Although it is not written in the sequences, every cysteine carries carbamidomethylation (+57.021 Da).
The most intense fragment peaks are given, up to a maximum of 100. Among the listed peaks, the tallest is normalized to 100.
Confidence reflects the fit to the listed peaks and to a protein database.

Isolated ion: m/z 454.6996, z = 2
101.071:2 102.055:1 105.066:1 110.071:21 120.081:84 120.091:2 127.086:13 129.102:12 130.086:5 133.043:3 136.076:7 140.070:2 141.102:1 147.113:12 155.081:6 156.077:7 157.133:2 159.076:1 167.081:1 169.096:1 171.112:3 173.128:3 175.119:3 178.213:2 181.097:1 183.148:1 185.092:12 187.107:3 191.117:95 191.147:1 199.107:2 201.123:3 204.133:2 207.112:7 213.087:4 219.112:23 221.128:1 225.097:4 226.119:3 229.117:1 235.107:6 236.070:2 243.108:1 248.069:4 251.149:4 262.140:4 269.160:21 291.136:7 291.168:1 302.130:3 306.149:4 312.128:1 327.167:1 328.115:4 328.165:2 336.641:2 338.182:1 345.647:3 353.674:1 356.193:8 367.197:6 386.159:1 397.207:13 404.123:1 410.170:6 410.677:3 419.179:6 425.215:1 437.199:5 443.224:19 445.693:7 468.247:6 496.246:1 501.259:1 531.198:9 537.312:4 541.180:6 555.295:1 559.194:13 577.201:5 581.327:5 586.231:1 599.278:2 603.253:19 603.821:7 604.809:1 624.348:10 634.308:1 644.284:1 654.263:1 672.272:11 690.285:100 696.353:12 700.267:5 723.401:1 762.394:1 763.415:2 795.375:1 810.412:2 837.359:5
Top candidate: AFSCHSSL
Confidence: 85%
Formula: C38H57N11O13S
Mass error: -1.3 ppm
Share of listed intensity explained: 58%
Cleavages seen: 6 of 7
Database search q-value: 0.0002
Order not shown by the fragments: S7-L8
Labelled peaks: {"y4": 443.224, "y7": 837.359, "y7 2+": 419.179, "b2": 219.112, "b3": 306.149, "b5": 603.253, "b5 2+": 302.130, "b6": 690.285, "b6 2+": 345.647, "y2-H2O": 201.123, "y4-H2O": 425.215, "y7-H2O 2+": 410.170, "b6-H2O": 672.272, "b6-H2O 2+": 336.641, "a2": 191.117, "parent-H2O 2+": 445.693, "int. FS-CO": 207.112, "int. FS": 235.107, "int. SC": 248.069, "Imm-H": 110.071, "Imm-F": 120.081, "Imm-C(cam)": 133.043, "y7-H2O 2+ isotope": 410.677}

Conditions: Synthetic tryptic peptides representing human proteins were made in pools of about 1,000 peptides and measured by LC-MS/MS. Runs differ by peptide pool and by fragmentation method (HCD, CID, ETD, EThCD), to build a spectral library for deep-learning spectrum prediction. Sample conditions: run type: standard; material: synthetic tryptic peptide pool. The measurements used Orbitrap Fusion ETD as the mass spectrometer and HCD for fragmentation. Origin: chemical peptide synthesis.